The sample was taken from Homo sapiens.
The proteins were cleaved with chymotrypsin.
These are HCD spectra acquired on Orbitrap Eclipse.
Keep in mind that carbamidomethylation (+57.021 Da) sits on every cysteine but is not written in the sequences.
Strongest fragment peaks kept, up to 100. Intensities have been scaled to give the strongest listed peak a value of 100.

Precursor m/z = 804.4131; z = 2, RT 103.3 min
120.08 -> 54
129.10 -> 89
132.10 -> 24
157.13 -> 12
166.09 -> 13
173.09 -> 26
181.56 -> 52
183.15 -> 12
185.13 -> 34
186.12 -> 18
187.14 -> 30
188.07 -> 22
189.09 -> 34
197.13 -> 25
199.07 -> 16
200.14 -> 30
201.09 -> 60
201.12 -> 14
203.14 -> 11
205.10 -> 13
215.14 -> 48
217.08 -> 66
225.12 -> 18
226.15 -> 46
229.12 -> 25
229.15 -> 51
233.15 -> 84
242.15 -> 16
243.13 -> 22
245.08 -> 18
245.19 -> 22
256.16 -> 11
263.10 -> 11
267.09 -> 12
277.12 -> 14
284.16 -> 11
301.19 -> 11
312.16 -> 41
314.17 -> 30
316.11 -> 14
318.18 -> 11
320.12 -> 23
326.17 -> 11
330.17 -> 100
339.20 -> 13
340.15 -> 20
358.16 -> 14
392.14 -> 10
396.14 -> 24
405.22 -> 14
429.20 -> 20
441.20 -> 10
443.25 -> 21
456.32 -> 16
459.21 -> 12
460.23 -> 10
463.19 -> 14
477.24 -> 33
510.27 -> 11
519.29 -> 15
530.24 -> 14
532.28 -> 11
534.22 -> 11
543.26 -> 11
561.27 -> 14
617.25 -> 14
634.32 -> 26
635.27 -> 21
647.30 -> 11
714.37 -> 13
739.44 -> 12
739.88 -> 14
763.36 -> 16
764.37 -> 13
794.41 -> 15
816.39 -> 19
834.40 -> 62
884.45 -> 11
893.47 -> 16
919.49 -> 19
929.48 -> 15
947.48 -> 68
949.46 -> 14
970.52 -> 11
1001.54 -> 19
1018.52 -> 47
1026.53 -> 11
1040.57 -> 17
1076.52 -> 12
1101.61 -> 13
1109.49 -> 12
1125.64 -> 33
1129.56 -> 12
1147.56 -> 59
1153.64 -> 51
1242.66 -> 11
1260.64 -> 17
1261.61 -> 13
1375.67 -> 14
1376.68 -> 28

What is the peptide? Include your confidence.
AKTAFDEAIAELDTL (near certain)

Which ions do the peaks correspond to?
120.08 → Imm-F
132.10 → y_1
200.14 → b_2
215.14 → y_2-H2O
233.15 → y_2
256.16 → int. AIA
284.16 → b_3-NH3
301.19 → b_3
314.17 → int. EAI
316.11 → int. DEA
330.17 → y_3-H2O
340.15 → int. ELD-H2O
358.16 → int. ELD
392.14 → int. FDE
429.20 → int. DEAI
443.25 → y_4-H2O
519.29 → b_5
634.32 → b_6
763.36 → b_7
816.39 → b_8-H2O
834.40 → b_8
919.49 → a_9
929.48 → b_9-H2O
947.48 → b_9
1018.52 → b_10
1129.56 → b_11-H2O
1147.56 → b_11
1260.64 → b_12
1375.67 → b_13

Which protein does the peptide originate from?
14-3-3 protein beta/alpha (YWHAB, P31946), residues 194 to 208; it is shared, with other genes numbering 2.

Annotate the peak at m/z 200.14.
m/z 200.14 is b_2: the first 2 residues (AK), charge 1+.

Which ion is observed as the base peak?
m/z 330.17, ion y_3-H2O, the last 3 residues (DTL), charge 1+ after loss of water.

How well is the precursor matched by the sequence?
Expected m/z 804.4118; deviation +1.6 ppm.